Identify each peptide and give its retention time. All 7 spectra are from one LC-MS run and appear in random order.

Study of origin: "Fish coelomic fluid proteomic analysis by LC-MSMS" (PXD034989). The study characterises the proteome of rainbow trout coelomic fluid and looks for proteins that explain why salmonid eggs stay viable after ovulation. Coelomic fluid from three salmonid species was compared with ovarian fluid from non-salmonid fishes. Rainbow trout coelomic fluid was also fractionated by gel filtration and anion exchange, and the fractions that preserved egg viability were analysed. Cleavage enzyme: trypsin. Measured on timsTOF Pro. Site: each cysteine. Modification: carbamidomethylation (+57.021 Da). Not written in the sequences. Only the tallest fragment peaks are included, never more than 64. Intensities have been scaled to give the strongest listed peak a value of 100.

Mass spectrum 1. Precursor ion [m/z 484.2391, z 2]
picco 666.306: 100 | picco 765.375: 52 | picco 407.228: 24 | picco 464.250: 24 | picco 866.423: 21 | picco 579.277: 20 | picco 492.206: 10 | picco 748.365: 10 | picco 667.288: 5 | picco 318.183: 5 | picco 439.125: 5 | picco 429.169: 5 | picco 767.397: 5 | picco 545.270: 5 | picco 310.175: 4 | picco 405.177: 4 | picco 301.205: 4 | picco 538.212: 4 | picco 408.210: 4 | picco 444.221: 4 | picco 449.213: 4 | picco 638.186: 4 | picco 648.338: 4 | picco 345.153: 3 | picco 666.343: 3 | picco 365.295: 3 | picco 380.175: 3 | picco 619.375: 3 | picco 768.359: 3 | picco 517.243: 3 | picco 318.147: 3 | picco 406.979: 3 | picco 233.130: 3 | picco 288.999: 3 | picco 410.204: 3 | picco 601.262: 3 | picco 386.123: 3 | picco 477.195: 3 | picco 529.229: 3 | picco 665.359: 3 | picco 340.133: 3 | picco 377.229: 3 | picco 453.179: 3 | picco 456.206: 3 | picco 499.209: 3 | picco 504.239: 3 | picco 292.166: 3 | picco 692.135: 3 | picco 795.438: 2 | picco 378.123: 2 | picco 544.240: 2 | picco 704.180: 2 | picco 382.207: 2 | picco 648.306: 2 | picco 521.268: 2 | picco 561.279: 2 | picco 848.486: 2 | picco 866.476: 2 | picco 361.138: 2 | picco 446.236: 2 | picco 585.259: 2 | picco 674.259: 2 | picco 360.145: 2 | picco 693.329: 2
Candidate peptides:
- TTVSDGPYK: 0.99
Assignments:
  310.175 y2
  407.228 y3
  464.250 y4
  579.277 y5
  666.306 y6
  765.375 y7
  866.423 y8
  292.166 y2-H2O
  446.236 y4-H2O
  318.147 int. GPY
tR = 8.8 min

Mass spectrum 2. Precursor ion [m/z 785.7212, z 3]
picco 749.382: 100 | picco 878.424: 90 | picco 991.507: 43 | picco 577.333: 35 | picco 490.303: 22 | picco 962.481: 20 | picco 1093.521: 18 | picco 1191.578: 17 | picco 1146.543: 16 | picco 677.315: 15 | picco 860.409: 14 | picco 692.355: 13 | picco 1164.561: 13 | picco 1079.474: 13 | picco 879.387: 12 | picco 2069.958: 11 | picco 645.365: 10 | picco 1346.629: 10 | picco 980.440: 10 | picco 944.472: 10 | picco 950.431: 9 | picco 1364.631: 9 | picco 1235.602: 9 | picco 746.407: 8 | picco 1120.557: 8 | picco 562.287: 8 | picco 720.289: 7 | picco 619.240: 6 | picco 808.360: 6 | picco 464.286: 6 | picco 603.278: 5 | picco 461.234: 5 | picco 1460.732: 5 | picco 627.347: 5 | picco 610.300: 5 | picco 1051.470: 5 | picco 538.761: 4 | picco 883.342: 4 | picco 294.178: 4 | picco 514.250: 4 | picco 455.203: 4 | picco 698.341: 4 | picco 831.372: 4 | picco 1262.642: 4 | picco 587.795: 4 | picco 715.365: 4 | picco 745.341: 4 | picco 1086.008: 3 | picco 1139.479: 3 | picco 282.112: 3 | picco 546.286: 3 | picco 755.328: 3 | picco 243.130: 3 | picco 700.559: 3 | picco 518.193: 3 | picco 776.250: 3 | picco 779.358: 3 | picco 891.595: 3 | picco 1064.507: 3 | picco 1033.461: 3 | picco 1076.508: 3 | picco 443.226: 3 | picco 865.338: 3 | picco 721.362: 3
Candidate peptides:
- IATPVYTTDMAAELEGDSPVFK: 0.99
Assignments:
  294.178 y2
  490.303 y4
  577.333 y5
  692.355 y6
  749.382 y7
  878.424 y8
  991.507 y9
  1120.557 y10
  1191.578 y11
  1262.642 y12
  2069.958 y19
  1086.008 y20++
  645.365 b6
  746.407 b7
  962.481 b9
  1093.521 b10
  1164.561 b11
  1235.602 b12
  1364.631 b13
  860.409 y8-H2O
  587.795 y11-NH3++
  464.286 b5-H2O
  627.347 b6-H2O
  944.472 b9-H2O
  1146.543 b11-H2O
  1346.629 b13-H2O
  562.287 int. PVYTT
  677.315 int. PVYTTD
tR = 83.9 min

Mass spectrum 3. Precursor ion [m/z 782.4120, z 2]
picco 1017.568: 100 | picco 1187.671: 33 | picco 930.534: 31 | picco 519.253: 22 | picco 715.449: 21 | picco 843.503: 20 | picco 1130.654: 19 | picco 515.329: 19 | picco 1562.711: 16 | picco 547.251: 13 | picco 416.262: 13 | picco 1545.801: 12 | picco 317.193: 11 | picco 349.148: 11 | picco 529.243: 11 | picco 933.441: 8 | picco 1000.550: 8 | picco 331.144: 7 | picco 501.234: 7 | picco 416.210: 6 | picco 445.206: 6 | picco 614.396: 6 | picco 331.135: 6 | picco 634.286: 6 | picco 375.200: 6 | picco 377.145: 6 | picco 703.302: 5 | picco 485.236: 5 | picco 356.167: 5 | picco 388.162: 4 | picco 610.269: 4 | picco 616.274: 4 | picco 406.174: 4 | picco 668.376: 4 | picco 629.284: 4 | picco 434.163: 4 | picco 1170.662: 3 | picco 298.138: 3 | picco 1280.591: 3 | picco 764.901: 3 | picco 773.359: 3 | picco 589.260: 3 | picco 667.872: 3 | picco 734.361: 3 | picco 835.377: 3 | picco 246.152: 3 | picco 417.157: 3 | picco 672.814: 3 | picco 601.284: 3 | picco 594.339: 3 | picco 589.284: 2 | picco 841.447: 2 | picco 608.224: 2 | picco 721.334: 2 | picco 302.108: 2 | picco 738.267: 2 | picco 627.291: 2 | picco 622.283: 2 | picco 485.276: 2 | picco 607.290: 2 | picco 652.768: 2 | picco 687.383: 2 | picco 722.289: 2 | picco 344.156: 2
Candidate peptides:
- GDGFGISSQTVVVAAR: 0.99
Assignments:
  317.193 y3
  416.262 y4
  515.329 y5
  614.396 y6
  715.449 y7
  843.503 y8
  930.534 y9
  1017.568 y10
  1130.654 y11
  1187.671 y12
  594.339 y12++
  667.872 y13++
  377.145 b4
  434.163 b5
  547.251 b6
  634.286 b7
  1000.550 y10-NH3
  687.383 y14-H2O++
  529.243 b6-H2O
  616.274 b7-H2O
  703.302 b8-H2O
  349.148 a4
  406.174 a5
  519.253 a6
  375.200 int. GFGI
  416.210 int. ISSQ
  668.376 y13++ iso1
tR = 58.7 min

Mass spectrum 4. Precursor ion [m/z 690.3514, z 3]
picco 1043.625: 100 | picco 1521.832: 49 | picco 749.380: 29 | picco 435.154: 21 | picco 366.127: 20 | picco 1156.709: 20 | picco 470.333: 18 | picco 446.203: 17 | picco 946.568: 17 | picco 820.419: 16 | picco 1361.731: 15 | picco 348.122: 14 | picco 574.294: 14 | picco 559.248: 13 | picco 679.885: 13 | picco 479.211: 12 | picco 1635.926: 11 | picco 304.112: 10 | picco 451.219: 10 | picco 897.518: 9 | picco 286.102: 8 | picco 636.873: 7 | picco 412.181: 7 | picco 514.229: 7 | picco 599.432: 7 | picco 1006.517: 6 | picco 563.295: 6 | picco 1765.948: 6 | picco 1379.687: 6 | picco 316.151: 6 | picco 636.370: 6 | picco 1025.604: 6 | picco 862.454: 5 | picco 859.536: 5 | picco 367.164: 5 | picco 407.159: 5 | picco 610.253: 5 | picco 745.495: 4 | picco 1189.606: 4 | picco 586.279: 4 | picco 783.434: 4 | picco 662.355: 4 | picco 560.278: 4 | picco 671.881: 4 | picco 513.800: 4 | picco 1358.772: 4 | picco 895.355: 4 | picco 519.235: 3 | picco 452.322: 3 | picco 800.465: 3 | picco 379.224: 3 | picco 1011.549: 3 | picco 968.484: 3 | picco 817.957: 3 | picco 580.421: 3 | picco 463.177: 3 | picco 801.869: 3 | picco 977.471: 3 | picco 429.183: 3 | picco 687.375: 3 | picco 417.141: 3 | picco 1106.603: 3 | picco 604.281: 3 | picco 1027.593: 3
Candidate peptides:
- SSEMIYSDLPSNFKPIIK: 0.90
Assignments:
  470.333 y4
  745.495 y6
  859.536 y7
  946.568 y8
  1043.625 y9
  1156.709 y10
  636.370 y11++
  1358.772 y12
  679.885 y12++
  1521.832 y13
  817.957 y14++
  1765.948 y15
  304.112 b3
  435.154 b4
  452.322 y4-H2O
  1025.604 y9-H2O
  513.800 y9-NH3++
  286.102 b3-H2O
  417.141 b4-H2O
  895.355 b8-H2O
  407.159 a4
  316.151 int. SDL
  348.122 int. SEM
  366.127 int. YSD
  446.203 int. PSNF
  479.211 int. IYSD
  574.294 int. PSNFK
  636.873 y11++ iso1
tR = 73.1 min

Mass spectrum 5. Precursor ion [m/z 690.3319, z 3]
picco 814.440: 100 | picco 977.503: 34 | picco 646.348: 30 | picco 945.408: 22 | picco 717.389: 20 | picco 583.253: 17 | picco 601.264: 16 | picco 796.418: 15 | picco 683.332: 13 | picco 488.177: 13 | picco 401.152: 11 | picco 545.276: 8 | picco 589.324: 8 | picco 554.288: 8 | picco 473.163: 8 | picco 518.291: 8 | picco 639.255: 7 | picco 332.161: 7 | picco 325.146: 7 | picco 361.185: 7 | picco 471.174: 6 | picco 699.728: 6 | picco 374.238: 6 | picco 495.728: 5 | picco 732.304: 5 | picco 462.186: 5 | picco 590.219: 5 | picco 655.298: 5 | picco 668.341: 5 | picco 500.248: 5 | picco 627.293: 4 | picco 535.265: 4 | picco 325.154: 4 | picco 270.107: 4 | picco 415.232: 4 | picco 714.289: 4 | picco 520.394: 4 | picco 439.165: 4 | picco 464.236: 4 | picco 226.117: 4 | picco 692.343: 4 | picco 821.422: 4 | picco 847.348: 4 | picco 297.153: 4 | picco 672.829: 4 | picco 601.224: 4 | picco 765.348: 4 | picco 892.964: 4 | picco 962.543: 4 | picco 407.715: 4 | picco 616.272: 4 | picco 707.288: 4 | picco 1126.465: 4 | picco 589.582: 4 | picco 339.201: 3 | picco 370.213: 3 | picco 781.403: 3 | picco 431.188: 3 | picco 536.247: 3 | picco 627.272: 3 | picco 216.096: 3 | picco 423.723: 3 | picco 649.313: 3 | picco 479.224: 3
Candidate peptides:
- (pyro)-QSAMSIMNVFYPAGASGLNK: 0.99
Assignments:
  374.238 y3
  518.291 y5
  589.324 y6
  646.348 y7
  717.389 y8
  814.440 y9
  977.503 y10
  270.107 b3
  401.152 b4
  488.177 b5
  601.264 b6
  732.304 b7
  945.408 b9
  796.418 y9-H2O
  583.253 b6-H2O
  714.289 b7-H2O
  216.096 int. GAS
  226.117 int. PAG
  297.153 int. PAGA
  332.161 int. MSI
  361.185 int. NVF
  479.224 int. FYPA
tR = 96.4 min

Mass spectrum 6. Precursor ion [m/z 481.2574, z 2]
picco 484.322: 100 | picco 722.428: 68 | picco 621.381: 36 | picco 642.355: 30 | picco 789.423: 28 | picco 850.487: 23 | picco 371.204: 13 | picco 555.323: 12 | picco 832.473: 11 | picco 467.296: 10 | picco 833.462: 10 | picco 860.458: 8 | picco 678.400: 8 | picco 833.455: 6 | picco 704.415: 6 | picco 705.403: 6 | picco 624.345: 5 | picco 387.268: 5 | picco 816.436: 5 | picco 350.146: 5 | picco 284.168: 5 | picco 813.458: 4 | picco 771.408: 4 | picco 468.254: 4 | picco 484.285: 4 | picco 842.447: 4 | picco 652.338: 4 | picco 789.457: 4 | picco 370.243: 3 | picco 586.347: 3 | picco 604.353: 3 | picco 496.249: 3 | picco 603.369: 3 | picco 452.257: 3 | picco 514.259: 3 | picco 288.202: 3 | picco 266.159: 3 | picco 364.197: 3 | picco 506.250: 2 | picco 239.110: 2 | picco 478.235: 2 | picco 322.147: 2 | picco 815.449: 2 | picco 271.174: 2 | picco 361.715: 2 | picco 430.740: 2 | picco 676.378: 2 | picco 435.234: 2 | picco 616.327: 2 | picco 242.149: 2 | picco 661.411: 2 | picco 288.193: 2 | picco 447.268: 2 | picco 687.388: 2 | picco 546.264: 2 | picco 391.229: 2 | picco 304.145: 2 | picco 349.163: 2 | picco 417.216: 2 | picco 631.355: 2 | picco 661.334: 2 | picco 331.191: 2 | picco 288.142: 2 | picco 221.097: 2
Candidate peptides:
- TAFSAISHK: 0.99
Assignments:
  284.168 y2
  371.204 y3
  484.285 y4
  555.323 y5
  642.355 y6
  789.423 y7
  860.458 y8
  430.740 y8++
  478.235 b5
  266.159 y2-H2O
  624.345 y6-H2O
  771.408 y7-H2O
  842.447 y8-H2O
tR = 10.3 min

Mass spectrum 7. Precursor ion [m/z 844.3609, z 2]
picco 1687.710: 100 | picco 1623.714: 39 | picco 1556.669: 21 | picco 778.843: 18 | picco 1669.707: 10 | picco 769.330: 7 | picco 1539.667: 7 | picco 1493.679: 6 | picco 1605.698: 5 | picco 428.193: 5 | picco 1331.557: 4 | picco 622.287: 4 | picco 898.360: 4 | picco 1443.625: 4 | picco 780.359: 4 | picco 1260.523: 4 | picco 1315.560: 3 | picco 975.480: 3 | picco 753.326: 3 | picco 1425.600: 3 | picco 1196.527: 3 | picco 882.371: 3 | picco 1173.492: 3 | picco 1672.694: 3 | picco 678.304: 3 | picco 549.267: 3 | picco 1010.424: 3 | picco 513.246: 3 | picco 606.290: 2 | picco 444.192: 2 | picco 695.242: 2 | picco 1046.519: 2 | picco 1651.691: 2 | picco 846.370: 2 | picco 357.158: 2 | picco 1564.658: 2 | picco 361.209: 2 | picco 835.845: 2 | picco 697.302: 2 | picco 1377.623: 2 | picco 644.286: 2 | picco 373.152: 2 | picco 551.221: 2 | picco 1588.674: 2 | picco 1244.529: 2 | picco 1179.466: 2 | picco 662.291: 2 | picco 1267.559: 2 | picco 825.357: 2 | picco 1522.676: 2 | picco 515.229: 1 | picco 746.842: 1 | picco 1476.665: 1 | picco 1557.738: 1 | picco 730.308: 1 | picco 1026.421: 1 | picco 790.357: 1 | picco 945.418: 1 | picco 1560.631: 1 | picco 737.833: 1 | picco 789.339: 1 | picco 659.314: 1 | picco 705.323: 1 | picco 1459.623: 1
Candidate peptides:
- MPQASFQEM(ox)GGM(ox)VDK: 0.99
Assignments:
  361.209 y3
  622.287 y6
  769.330 y7
  898.360 y8
  1026.421 y9
  1173.492 y10
  1260.523 y11
  1331.557 y12
  1459.623 y13
  730.308 y13++
  1556.669 y14
  778.843 y14++
  357.158 b3
  428.193 b4
  515.229 b5
  662.291 b6
  790.357 b7
  705.323 y7-CH4SO
  1196.527 y11-CH4SO
  1267.559 y12-CH4SO
  1539.667 y14-NH3
  746.842 y14-CH4SO++
  644.286 b6-H2O
  835.845 precursor-NH3++
  1687.710 precursor
  659.314 int. PQASFQ
tR = 33.9 min